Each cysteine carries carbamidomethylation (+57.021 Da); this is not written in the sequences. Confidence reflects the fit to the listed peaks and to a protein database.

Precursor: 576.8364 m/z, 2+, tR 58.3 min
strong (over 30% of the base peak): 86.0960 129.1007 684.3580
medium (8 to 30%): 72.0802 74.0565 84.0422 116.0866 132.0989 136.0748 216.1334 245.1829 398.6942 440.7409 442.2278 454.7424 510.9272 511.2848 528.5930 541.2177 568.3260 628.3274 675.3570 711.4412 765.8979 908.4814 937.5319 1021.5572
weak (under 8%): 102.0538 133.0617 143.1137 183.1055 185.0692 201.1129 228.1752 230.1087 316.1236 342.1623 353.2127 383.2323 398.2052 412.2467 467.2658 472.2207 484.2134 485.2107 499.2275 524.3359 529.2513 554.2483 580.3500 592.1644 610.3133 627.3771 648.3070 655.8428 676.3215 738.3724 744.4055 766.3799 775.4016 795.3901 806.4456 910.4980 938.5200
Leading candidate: SKPEPAQGLIL - confident
Mods: none
Formula: C52H89N13O16
Calculated monoisotopic mass: 1151.6550 Da
Intensity explained: 41%
Backbone bonds with an ion: 7 of 10
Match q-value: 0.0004
Order taken from the database: S1-K2, P3-E4, P5-A6
Assignments: 86.0960 is immonium L/I, 102.0538 is immonium E, 132.0989 is y1, 216.1334 is b2, 245.1829 is y2, 398.2052 is b8^2, 442.2278 is b4, 454.7424 is b9^2, 511.2848 is b10^2, 568.3260 is precursor-NH3^2, 610.3133 is b6, 711.4412 is y7, 738.3724 is b7, 795.3901 is b8, 908.4814 is b9, 937.5319 is y9, 1021.5572 is b10

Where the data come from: The sample is from Morus alba. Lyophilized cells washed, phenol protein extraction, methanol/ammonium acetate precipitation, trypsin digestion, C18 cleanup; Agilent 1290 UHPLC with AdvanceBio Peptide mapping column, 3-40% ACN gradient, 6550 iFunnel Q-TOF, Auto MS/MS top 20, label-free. Sample details: material: suspension culture cells; extract: total protein, phenol extraction, tryptic digest. Digestion protease: trypsin. Recorded with CID fragmentation (instrument: 6550 iFunnel Q-TOF LC/MS).